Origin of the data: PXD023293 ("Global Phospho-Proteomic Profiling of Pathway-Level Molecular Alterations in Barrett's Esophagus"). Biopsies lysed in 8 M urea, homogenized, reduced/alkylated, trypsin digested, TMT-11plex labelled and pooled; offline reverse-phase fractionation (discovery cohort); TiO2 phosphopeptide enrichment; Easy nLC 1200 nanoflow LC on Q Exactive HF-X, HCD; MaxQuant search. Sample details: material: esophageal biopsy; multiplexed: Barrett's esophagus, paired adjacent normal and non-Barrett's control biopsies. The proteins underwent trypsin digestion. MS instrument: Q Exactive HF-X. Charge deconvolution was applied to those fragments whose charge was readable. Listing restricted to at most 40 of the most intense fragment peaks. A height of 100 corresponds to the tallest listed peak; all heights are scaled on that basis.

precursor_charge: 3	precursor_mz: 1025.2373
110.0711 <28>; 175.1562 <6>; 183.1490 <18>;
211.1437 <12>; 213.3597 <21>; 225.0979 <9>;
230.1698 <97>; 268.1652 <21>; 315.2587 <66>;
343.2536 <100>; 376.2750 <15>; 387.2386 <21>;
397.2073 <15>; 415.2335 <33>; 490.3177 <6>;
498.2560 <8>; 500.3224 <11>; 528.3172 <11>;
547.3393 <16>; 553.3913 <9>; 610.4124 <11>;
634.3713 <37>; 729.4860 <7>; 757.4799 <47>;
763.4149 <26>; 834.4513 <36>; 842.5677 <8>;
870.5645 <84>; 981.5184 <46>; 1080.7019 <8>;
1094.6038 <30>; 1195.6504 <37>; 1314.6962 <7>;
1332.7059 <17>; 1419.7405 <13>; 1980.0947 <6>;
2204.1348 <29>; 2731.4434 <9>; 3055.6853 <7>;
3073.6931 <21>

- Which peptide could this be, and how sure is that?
  [+229.1629]-IPIGFIPLGETSSLSHTLFAESGNK[+229.1629] 99%

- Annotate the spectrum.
  343.2536 [b(1)] | 230.1698 [intact tag] | 870.5645 [b(6)] | 315.2587 [a(1)] | 757.4799 [b(5)] | 981.5184 [y(7)] | 634.3713 [y(4)] | 1195.6504 [y(9)] | 834.4513 [y(6)] | 415.2335 [int. PIGF] | 1094.6038 [y(8)] | 2204.1348 [y(19)] | 110.0711 [immonium H] | 763.4149 [y(5)] | 3073.6931 [prec] | 268.1652 [int. PIG] | 183.1490 [int. PI-CO] | 1332.7059 [y(10)] | 547.3393 [y(3)] | 376.2750 [y(1)] | 397.2073 [int. PLGE] | 1419.7405 [y(11)] | 211.1437 [int. PI] | 528.3172 [int. PIGFI] | 610.4124 [b(4)] | 553.3913 [b(3)] | 225.0979 [int. SH] | 2731.4434 [y(24)] | 498.2560 [int. PLGET] | 842.5677 [a(6)] | 1080.7019 [b(8)] | 1314.6962 [y(10)-H2O] | 729.4860 [a(5)] | 1980.0947 [b(17)] | 490.3177 [y(2)]

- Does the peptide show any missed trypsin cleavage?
  Missed sites: 0.

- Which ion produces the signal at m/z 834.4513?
  m/z 834.4513 corresponds to y(6), i.e. the last 6 residues (AESGNK), charge 1+.

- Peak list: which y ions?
  y1, y2, y3, y4, y5, y6, y7, y8, y9, y10, y11, y19 and y24.